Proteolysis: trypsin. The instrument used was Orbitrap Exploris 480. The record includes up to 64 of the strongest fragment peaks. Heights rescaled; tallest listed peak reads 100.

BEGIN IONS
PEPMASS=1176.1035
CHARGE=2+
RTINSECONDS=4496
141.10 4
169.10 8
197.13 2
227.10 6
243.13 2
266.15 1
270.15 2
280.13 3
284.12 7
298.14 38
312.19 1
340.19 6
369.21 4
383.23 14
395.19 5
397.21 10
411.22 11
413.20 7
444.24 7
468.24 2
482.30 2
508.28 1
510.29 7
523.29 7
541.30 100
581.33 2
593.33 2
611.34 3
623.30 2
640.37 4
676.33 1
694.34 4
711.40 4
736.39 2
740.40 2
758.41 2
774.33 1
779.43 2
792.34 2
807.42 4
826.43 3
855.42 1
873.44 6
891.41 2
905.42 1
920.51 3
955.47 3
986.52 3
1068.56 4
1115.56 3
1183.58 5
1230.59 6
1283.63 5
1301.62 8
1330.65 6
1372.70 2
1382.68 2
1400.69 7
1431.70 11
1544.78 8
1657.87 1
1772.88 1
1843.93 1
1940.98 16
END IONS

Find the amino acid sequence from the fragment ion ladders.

The precursor m/z of 1176.1035 at charge 2+ translates to a neutral mass of 2350.192 Da.

We read the y series from the C-terminus, starting from water plus a proton (19.018):
y? 444.24: +425.22 = an unresolved gap
y? 541.30: +97.06 = P
y? 640.37: +99.07 = V
y? 711.40: +71.03 = A
y? 826.43: +115.03 = D
y? 955.47: +129.04 = E
y? 1068.56: +113.09 = L/I
y? 1183.58: +115.02 = D
y? 1330.65: +147.07 = F
y? 1431.70: +101.05 = T
y? 1544.78: +113.08 = L/I
y? 1657.87: +113.09 = L/I
y? 1772.88: +115.01 = D
y? 1843.93: +71.05 = A
y? 1940.98: +97.05 = P
Beyond the last y ion, up to the whole peptide (MH+): 410.22 = an unresolved gap

b ladder as read from the N-terminus, with a proton (1.007) as the base:
b2 169.10: +168.09 = possibly A + P (order not shown)
b3 298.14: +129.04 = E
b4 411.22: +113.08 = L/I
b5 508.28: +97.06 = P
b? 694.34: +186.06 = possibly W, or A + D, or E + G (order not shown)
b? 807.42: +113.08 = L/I
b? 920.51: +113.09 = L/I

From these steps alone: [gap 168.09]ELPADLLTFDLEDAVP[gap 425.22]. Any L could be I.

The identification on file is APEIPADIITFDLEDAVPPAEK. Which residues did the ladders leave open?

168.09: AP, 168.090 by calculation
425.22: PAEK, 425.227 by calculation
The whole peptide comes to 2350.194 Da, against 2350.192 measured.

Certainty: 0.99
Explained peaks: a2 at 141.10, b2 at 169.10, internal VP at 197.13, internal PE at 227.10, internal EI at 243.13, internal PPA at 266.15, a3 at 270.15, b3-H2O at 280.13, internal PAD at 284.12, b3 at 298.14, internal PEI at 340.19, a4 at 383.23, internal PPAE at 395.19, internal IPAD at 397.21, b4 at 411.22, y4 at 444.24, b5 at 508.28, internal PADII at 510.29, y5-H2O at 523.29, y5 at 541.30, internal PADIIT at 611.34, internal PEIPAD at 623.30, y6 at 640.37, b7-H2O at 676.33, b7 at 694.34, y7 at 711.40, a8 at 779.43, b8 at 807.42, y8 at 826.43, b9 at 920.51, y9 at 955.47, y10 at 1068.56, y11 at 1183.58, y12 at 1330.65, y13 at 1431.70, y14 at 1544.78, y15 at 1657.87, y16 at 1772.88, y17 at 1843.93, y18 at 1940.98